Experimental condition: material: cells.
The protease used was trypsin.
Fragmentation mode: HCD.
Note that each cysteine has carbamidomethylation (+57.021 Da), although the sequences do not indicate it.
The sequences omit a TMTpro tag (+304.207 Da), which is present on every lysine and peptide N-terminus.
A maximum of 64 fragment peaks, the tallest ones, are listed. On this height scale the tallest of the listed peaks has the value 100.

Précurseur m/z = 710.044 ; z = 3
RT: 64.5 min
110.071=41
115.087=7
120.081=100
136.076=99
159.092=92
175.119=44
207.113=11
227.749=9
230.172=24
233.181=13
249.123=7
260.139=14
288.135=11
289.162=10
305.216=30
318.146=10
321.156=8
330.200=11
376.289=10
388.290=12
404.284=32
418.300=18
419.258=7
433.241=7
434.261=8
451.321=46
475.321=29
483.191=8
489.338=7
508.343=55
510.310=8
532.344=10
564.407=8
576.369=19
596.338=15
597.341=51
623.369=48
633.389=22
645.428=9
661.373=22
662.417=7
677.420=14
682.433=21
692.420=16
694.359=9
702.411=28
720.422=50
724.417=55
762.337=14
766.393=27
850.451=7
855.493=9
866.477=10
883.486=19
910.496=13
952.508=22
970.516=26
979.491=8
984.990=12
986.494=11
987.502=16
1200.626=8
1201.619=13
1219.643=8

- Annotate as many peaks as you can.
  {"120.081": "imm F", "136.076": "imm Y", "159.092": "imm W", "724.417": "y4", "508.343": "y2", "720.422": "b5", "623.369": "y3", "451.321": "y1", "404.284": "b1", "305.216": "cleaved tag", "475.321": "b2", "702.411": "b5-H2O", "970.516": "b7", "633.389": "b4", "952.508": "b7-H2O", "883.486": "b6", "576.369": "b3", "260.139": "internal TW-CO", "910.496": "y5", "288.135": "internal TW", "376.289": "a1", "855.493": "a6", "1200.626": "b9-H2O", "249.123": "internal FT"}

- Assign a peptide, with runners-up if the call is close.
    VATGSYSFTWTDGK (prob. 99%)

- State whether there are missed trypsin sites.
  No missed cleavages.

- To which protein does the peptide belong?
  Protein FAM83D (FAM83D, Q9H4H8), residues 253 to 266.

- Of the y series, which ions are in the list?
  y1, y2, y3, y4 and y5.